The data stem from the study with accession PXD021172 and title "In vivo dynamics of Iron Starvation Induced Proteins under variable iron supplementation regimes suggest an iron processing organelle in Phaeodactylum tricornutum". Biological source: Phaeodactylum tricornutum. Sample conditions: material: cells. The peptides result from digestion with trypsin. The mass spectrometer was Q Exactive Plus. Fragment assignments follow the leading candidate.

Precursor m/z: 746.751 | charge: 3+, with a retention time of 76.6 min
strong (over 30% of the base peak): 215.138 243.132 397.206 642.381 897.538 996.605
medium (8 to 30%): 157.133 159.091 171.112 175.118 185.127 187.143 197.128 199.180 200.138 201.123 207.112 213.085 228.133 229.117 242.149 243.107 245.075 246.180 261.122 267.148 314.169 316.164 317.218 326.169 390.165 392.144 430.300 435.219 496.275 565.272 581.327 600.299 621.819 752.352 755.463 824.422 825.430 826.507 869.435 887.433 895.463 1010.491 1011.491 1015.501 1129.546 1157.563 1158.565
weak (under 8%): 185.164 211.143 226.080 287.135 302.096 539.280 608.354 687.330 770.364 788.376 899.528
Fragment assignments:
246.180  y2
317.218  y3
430.300  y4
642.381  y6
755.463  y7
826.507  y8
897.538  y9
996.605  y10
243.132  b2
314.169  b3
600.299  b6
687.330  b7
788.376  b8
1015.501  b10
1129.546  b11
770.364  b8-18
869.435  b9-18
215.138  a2
157.133  internal-AI-28
171.112  internal-VA
185.127  internal-AI
200.138  internal-VQ-28
201.123  internal-TV
211.143  internal-IP
213.085  internal-PD
228.133  internal-VQ
229.117  internal-DL
242.149  internal-VAA
243.107  internal-QN
287.135  internal-ASQ
326.169  internal-IPD
397.206  internal-AIPD
496.275  internal-PDLAV
Sequences that fit:
1. LEASQASTVQNLVAAIPDLAVK 0.99
Modified residues: none; Molecular formula: C98H168N26O33; Share of listed intensity explained: 67%; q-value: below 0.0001; Protein match: Uncharacterized protein (PTTT1_LOCUS49357, A0A8J9XCC0); Observed mass: 2237.231 Da; Order not shown by the fragments: L1-E2, S4-A6, V9-Q10, P17-D18, V21-K22